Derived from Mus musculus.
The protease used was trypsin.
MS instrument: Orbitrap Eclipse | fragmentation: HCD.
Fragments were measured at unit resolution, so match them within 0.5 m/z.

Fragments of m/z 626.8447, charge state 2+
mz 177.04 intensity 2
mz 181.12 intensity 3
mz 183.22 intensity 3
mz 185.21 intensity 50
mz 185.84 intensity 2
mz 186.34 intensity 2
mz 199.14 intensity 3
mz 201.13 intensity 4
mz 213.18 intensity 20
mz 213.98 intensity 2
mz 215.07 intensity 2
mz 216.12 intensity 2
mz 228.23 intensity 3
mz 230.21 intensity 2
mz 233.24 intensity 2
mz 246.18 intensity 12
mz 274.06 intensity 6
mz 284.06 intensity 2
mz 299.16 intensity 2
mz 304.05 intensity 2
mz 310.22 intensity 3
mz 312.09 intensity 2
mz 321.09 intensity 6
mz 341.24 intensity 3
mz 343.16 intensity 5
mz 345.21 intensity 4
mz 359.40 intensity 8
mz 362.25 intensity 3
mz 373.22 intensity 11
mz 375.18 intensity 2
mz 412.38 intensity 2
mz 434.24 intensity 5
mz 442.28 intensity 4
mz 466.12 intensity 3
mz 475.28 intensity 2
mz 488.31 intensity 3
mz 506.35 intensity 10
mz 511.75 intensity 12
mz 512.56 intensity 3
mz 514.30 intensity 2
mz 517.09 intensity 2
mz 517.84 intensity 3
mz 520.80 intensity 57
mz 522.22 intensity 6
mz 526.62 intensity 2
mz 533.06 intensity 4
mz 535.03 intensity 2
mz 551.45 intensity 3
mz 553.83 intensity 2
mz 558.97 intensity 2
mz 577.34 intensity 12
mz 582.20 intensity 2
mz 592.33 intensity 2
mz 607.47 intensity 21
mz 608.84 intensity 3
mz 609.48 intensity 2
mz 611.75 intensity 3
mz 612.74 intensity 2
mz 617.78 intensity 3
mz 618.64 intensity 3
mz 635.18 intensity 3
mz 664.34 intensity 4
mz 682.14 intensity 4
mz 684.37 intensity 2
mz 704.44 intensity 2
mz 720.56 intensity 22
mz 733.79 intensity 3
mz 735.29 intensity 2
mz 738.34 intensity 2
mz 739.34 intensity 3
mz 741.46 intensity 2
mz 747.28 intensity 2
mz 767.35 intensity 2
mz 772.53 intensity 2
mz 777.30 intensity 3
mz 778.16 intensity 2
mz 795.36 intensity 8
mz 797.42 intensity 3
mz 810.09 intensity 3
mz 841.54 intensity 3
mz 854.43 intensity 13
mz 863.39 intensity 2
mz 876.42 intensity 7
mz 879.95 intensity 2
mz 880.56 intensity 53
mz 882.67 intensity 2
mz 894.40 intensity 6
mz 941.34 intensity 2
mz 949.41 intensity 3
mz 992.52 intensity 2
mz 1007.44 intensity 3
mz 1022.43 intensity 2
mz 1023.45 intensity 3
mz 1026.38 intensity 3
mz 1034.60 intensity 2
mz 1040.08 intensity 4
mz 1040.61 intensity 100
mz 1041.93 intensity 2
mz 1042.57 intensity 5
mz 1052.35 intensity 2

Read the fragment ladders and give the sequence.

The 2+ precursor ion, m/z 626.8447, has neutral mass 1251.675 Da.

y series, reading in from the C-terminus, initial value water plus a proton (19.018):
y2 246.18: +227.16 = a gap (could be A + R, or K/Q + V, or L/I + N, in either order)
y3 359.40: +113.22 = L/I
y4 506.35: +146.95 = F
y5 607.47: +101.12 = T
y6 720.56: +113.09 = L/I
y7 880.56: +160.00 = C(+57.02)
y8 1040.61: +160.05 = C(+57.02)
Delta mass, final y ion to intact peptide (MH+): 212.07 = a gap (could be D + P, or L/I + V, in either order)

b ladder, starting at 1.007 for a proton, read from the N-terminus:
b2 213.18: +212.17 = a gap (could be D + P, or L/I + V, in either order)
b3 373.22: +160.04 = C(+57.02)
b ion 894.40: +521.18 = a gap (residues unknown)
The last b ion falls 340.27 short of MH+ minus water, which corresponds to a gap (residues unknown)

Combined: [212.17 Da]C(cam)C(cam)LTFL[227.16 Da]. These steps give only the mass of each gap. I and L are not distinguished.

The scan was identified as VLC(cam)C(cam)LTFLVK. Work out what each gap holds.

The gap of 212.17 is VL, calculated 212.152.
The gap of 227.16 is VK, calculated 227.163.
Calculated mass 1251.672 Da; observed 1251.675 Da.

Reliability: confident
Explained peaks: 1040.61: y8 | 520.80: y8++ | 880.56: y7 | 185.21: a2 | 720.56: y6 | 607.47: y5 | 213.18: b2 | 577.34: y9++ | 511.75: y8-H2O++ | 246.18: y2 | 373.22: b3 | 506.35: y4 | 359.40: y3 | 876.42: b7-H2O | 894.40: b7 | 345.21: a3 | 228.23: y2-H2O